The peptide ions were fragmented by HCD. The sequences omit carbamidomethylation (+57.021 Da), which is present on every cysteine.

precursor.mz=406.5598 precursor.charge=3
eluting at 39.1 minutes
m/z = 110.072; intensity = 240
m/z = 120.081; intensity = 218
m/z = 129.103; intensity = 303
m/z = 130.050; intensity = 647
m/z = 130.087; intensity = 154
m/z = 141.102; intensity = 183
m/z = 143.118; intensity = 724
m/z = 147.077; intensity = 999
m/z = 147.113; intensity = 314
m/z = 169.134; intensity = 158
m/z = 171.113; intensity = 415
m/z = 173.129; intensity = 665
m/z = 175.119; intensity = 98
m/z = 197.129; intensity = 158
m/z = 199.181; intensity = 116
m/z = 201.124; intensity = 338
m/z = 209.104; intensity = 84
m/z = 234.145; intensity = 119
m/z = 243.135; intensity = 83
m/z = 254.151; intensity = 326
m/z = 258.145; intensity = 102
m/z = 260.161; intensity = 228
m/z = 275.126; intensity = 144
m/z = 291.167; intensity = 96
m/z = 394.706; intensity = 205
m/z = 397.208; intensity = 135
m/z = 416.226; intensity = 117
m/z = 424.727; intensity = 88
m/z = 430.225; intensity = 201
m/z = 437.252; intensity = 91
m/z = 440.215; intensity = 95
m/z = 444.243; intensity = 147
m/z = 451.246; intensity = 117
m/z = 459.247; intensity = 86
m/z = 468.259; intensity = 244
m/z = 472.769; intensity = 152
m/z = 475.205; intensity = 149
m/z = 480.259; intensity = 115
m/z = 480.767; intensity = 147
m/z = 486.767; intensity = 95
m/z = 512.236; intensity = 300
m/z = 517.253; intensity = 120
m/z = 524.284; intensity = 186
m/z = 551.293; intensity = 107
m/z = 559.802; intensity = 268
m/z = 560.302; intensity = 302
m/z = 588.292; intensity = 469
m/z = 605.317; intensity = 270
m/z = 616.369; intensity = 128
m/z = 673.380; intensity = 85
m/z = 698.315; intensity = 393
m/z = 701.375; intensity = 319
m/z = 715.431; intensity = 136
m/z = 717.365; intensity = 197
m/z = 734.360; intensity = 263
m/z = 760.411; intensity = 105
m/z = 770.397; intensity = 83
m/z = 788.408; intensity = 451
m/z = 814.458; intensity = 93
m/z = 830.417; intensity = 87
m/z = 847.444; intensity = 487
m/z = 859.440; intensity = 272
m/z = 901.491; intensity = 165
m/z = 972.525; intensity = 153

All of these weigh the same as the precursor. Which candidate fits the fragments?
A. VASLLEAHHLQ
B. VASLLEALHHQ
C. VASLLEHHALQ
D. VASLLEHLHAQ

Choose C, VASLLEHHALQ. Tally of matched b and y ions: 10 for A, 9 for B, 12 for C and 10 for D.

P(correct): 0.99
Peak identities: [(147.077, "y1"), (260.161, "y2"), (468.259, "y4"), (605.317, "y5"), (734.360, "y6"), (847.444, "y7"), (480.767, "y8^2"), (524.284, "y9^2"), (559.802, "y10^2"), (171.113, "b2"), (258.145, "b3"), (444.243, "b8^2"), (130.050, "y1-NH3"), (243.135, "y2-NH3"), (588.292, "y5-NH3"), (830.417, "y7-NH3"), (551.293, "y10-NH3^2"), (143.118, "a2"), (173.129, "internal SL-CO"), (201.124, "internal SL"), (209.104, "internal HA"), (275.126, "internal HH"), (459.247, "internal HHAL"), (475.205, "internal EHHA"), (517.253, "internal LEHH"), (110.072, "imm(H)"), (560.302, "y10^2 isotope")]